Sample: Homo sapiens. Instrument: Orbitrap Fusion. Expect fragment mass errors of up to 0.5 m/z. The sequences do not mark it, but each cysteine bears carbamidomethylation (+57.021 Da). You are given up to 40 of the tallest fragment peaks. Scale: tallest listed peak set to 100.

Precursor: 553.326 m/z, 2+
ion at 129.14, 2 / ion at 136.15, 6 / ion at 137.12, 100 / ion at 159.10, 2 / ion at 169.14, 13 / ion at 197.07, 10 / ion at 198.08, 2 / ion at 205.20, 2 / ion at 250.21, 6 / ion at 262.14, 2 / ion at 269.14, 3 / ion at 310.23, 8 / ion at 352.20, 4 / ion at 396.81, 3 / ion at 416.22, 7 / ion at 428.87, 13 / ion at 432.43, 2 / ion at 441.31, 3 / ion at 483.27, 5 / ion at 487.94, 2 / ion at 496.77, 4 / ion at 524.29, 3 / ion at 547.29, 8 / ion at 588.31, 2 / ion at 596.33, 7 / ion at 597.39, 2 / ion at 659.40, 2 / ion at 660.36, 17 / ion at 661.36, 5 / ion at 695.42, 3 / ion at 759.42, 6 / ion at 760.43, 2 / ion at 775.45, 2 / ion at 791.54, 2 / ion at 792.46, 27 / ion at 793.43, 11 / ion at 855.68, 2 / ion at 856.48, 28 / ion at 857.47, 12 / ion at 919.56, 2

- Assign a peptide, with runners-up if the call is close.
  IK[Label:13C(6)15N(2)]PVLMM[Oxidation]NK[Label:13C(6)15N(2)]
ID confidence: 90%
Other candidates: IK[Label:13C(6)15N(2)]PVLM[Oxidation]MNK[Label:13C(6)15N(2)] (5%)
The fragments leave the site open.

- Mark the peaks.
  137.12 y1-H2O+ | 250.21 b2+ | 269.14 y2+ | 416.22 y3+ | 428.87 y7++ | 496.77 y8++ | 547.29 y4+ | 660.36 y5+ | 661.36 y5+ isotope | 759.42 y6+ | 760.43 y6+ isotope | 856.48 y7+ | 857.47 y7+ isotope

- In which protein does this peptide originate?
  Elongation factor 2 (EEF2, P13639), residues 151 to 159.